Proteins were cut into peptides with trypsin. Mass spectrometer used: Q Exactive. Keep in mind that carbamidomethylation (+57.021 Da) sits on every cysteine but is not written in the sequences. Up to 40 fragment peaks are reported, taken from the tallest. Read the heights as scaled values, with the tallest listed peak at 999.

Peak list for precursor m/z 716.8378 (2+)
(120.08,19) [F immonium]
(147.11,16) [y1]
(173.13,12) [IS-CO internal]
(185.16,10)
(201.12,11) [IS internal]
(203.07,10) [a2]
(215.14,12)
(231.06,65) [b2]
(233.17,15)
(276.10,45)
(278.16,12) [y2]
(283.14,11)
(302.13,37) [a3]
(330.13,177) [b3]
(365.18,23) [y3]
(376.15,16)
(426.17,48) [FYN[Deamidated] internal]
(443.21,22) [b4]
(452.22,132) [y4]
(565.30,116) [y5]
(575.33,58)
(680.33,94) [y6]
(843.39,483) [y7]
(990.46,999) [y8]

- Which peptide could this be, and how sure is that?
  DDVLFYN[Deamidated]ISSMK (prob. 99%)

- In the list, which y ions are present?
  y1, y2, y3, y4, y5, y6, y7 and y8.